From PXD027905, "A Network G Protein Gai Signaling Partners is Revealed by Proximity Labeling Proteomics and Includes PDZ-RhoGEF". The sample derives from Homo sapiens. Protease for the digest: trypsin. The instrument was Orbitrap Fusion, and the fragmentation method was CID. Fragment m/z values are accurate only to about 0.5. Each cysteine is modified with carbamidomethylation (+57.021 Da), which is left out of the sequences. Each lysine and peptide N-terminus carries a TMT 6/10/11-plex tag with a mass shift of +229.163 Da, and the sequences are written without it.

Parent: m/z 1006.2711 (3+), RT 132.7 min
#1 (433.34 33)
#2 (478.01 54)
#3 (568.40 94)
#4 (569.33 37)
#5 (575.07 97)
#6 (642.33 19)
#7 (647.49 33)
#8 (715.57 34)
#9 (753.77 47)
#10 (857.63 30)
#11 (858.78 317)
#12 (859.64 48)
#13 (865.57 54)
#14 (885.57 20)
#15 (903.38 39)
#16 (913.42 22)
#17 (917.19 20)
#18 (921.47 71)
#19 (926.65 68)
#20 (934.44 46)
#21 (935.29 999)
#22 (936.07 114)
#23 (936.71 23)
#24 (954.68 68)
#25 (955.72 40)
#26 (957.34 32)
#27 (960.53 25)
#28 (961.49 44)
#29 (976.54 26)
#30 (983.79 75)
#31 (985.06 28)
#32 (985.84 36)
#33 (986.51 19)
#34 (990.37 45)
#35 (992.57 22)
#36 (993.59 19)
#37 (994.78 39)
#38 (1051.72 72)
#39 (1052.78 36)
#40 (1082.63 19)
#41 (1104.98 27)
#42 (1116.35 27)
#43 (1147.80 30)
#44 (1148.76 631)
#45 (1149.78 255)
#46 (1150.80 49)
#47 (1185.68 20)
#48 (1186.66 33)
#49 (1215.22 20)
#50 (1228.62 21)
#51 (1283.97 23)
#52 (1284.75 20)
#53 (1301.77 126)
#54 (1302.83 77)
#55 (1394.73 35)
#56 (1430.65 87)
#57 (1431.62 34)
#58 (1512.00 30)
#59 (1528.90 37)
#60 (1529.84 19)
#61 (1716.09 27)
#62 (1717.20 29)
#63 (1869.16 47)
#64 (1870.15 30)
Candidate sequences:
- IGSNNSTTPTVPLKPPPPLTLGK: 90%
Molecular formula: C129[13C]12H237N30[15N]3O38; Calculated monoisotopic mass: 3015.7941 Da; Precursor error: -0.9 ppm; Share of listed intensity explained: 69%; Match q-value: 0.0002; Observed mass: 3015.791 Da
Interpreted peaks:
#1 (433.34 33) [y2]
#2 (478.01 54) [y7^2+]
#3 (568.40 94) [unassigned]
#4 (569.33 37) [unassigned]
#5 (575.07 97) [y9^2+]
#6 (642.33 19) [unassigned]
#7 (647.49 33) [y4]
#8 (715.57 34) [b5]
#9 (753.77 47) [unassigned]
#10 (857.63 30) [y6]
#11 (858.78 317) [y12^2+]
#12 (859.64 48) [unassigned]
#13 (865.57 54) [unassigned]
#14 (885.57 20) [unassigned]
#15 (903.38 39) [b7]
#16 (913.42 22) [unassigned]
#17 (917.19 20) [unassigned]
#18 (921.47 71) [unassigned]
#19 (926.65 68) [unassigned]
#20 (934.44 46) [unassigned]
#21 (935.29 999) [b14^2+]
#22 (936.07 114) [unassigned]
#23 (936.71 23) [y7-H2O]
#24 (954.68 68) [y7]
#25 (955.72 40) [y7 isotope]
#26 (957.34 32) [unassigned]
#27 (960.53 25) [unassigned]
#28 (961.49 44) [unassigned]
#29 (976.54 26) [a8]
#30 (983.79 75) [b15^2+]
#31 (985.06 28) [unassigned]
#32 (985.84 36) [unassigned]
#33 (986.51 19) [unassigned]
#34 (990.37 45) [unassigned]
#35 (992.57 22) [unassigned]
#36 (993.59 19) [unassigned]
#37 (994.78 39) [unassigned]
#38 (1051.72 72) [y8]
#39 (1052.78 36) [y8 isotope]
#40 (1082.63 19) [unassigned]
#41 (1104.98 27) [unassigned]
#42 (1116.35 27) [unassigned]
#43 (1147.80 30) [unassigned]
#44 (1148.76 631) [y9]
#45 (1149.78 255) [y9 isotope]
#46 (1150.80 49) [unassigned]
#47 (1185.68 20) [unassigned]
#48 (1186.66 33) [unassigned]
#49 (1215.22 20) [unassigned]
#50 (1228.62 21) [unassigned]
#51 (1283.97 23) [unassigned]
#52 (1284.75 20) [unassigned]
#53 (1301.77 126) [b11]
#54 (1302.83 77) [b11 isotope]
#55 (1394.73 35) [unassigned]
#56 (1430.65 87) [unassigned]
#57 (1431.62 34) [unassigned]
#58 (1512.00 30) [b13]
#59 (1528.90 37) [unassigned]
#60 (1529.84 19) [unassigned]
#61 (1716.09 27) [y12]
#62 (1717.20 29) [y12 isotope]
#63 (1869.16 47) [b14]
#64 (1870.15 30) [b14 isotope]